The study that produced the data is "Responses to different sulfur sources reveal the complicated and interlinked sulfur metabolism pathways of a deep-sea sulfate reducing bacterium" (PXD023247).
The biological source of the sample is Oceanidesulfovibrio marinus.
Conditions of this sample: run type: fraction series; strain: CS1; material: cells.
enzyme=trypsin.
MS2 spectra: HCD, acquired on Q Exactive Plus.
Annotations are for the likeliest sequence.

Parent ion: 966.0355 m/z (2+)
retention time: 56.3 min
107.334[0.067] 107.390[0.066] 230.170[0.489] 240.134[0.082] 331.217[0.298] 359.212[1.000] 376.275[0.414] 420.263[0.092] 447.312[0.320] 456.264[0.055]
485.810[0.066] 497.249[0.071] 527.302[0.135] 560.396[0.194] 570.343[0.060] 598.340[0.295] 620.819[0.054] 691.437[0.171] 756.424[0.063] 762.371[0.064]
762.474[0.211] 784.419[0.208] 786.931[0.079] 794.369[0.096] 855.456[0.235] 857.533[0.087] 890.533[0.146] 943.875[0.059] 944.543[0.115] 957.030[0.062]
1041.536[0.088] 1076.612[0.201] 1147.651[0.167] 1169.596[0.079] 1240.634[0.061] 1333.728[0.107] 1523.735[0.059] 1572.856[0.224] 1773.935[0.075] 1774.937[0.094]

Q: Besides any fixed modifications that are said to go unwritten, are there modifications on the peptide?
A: Yes. What should be reported: a TMT 6/10/11-plex tag on the N-terminus and a TMT 6/10/11-plex tag on K13.

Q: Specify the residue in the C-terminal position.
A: K, that is, lysine.

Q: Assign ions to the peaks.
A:
b1	359.21
tag ion	230.17
y1	376.28
y2	447.31
a1	331.22
b4	598.34
b6	855.46
y12	1572.86
y5	762.47
b5	784.42
y7	1076.61
y3	560.40
y4	691.44
y8	1147.65
y6	890.53
b3	527.30
y9	1333.73
b7	1041.54
int PAA	240.13
b8	1169.60
y12^2+	786.93
int PAAWA	497.25
a5	756.42
precursor-18^2+	957.03
b9	1240.63
a4	570.34
b2	456.26

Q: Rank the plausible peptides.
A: (tmt)-EPAAWAWQAMLAK(tmt) - near certain, 99%

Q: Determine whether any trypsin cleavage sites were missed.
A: Zero.

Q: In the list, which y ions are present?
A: y1, y2, y3, y4, y5, y6, y7, y8, y9 and y12.

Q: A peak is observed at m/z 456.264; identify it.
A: mz=456.264; ion=b2; description=the first 2 residues (EP), charge 1+